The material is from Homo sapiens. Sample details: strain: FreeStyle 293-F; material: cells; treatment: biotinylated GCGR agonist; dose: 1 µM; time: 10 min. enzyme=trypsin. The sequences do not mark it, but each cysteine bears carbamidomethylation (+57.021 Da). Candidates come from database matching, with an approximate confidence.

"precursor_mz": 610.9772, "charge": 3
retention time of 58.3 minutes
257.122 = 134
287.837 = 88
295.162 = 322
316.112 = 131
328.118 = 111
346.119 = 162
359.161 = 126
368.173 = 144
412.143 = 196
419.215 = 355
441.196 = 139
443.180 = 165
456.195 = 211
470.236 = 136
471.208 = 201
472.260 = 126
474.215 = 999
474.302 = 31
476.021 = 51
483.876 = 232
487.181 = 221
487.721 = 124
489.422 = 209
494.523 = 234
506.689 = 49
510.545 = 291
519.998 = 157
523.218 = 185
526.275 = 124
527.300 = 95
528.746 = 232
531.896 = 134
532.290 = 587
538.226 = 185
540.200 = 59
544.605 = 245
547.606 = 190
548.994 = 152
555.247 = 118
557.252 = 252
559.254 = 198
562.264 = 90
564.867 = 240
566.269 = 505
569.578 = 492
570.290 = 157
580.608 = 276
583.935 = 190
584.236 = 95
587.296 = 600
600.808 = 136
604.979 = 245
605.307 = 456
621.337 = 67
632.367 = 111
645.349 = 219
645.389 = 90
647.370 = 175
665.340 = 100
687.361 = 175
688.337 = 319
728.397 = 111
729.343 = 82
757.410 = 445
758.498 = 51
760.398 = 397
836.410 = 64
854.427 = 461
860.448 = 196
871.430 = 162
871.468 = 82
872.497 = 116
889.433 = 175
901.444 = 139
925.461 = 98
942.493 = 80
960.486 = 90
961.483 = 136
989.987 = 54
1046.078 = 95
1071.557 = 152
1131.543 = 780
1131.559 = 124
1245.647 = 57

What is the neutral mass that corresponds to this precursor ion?
The value is 1829.910 Da, the product of (m/z − 1.00728) and 3.

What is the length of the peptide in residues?
Length: 16 residues.

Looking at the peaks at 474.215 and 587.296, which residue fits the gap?
Gap of 113.081 observed, consistent with residue mass 113.084 for leucine or isoleucine (L/I).

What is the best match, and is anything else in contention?
RDFLLDEANGLLPDDK [near certain, 99%]

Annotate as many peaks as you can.
474.215 y4; 587.296 y5 +L; 757.410 y7 +GL; 871.468 y8 +N; 942.493 y9 +A; 532.290 b4; 760.398 b6 +LD; 889.433 b7 +E; 960.486 b8 +A; 1131.543 b10 +NG; 566.269 b10(2+); 359.161 y3-H2O; 854.427 y8-NH3; 925.461 y9-NH3; 871.430 b7-H2O; 604.979 precursor-H2O(3+); 605.307 precursor-NH3(3+); 316.112 int DEA; 441.196 int LPDD

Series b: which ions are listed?
b4, b6, b7, b8 and b10.

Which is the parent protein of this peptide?
Speckle-type POZ protein-like (SPOPL, Q6IQ16), residues 139 to 154 (not unique: other genes encoding it, 1).

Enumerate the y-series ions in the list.
y4, y5, y7, y8 and y9.

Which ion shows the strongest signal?
The peak at m/z 474.215 is assigned to y4, which represents the last 4 residues (PDDK), charge 1+.